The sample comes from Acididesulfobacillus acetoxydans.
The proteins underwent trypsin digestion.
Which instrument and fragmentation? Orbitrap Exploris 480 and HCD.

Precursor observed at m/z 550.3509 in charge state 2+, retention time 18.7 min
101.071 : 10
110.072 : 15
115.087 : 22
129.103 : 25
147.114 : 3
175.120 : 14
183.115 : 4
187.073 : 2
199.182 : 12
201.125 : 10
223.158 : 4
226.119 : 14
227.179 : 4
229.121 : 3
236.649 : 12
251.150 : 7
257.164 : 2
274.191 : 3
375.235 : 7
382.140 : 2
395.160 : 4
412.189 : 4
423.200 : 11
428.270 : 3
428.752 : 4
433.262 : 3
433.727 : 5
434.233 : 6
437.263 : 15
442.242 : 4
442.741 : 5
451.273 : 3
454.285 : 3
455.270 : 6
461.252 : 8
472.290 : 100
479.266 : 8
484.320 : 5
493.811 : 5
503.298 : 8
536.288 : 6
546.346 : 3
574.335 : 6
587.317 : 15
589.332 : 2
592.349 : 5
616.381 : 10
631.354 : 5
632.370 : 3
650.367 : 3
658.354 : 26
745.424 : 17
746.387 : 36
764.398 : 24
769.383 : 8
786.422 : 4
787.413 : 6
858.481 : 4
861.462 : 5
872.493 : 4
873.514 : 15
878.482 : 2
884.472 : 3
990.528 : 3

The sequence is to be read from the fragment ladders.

Precursor at m/z 550.3509 and 2+, hence neutral mass 1098.687 Da.

y-ion ladder, read starting at the C-terminus, from H2O plus a proton (19.018):
y1 175.120: +156.102 = R
y(n) 503.298: +328.178 = a gap (residues unknown)
y(n) 616.381: +113.083 = L/I
y(n) 745.424: +129.043 = E
y(n) 873.514: +128.090 = K
Taking the last y ion from MH+ leaves 226.18 = a gap consistent with L/I + L/I

Start at 1.007 (a proton) and follow the b series from the N-terminus:
b2 227.179: +226.172 = a gap consistent with L/I + L/I
b4 484.320: +257.141 = a gap that could be E + K, or R + T

These steps get as far as [226.172 Da]KEL[328.178 Da]R, leaving the gaps open. Leu and Ile weigh the same, so both are written L.

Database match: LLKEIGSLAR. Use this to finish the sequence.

226.172: LL, 226.168 by calculation
328.178: GSLA, 328.175 by calculation
Peptide mass: 1098.676 Da (calculated).

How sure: very strong
Explained peaks: 175.120 is y1+; 503.298 is y5+; 616.381 is y6+; 745.424 is y7+; 873.514 is y8+; 437.263 is y8++; 493.811 is y9++; 227.179 is b2+; 484.320 is b4+; 428.270 is y4-H2O+; 428.752 is y8-NH3++; 454.285 is b9-H2O++; 199.182 is a2+
Likely interfering peptide: EVLHIGDPQADPTVR (3+), giving 229.121 is b2+; 274.191 is y2+; 375.235 is y3+; 472.290 is y4+; 479.266 is b4+; 587.317 is y5+; 592.349 is b5+; 658.354 is y6+; 764.398 is b7+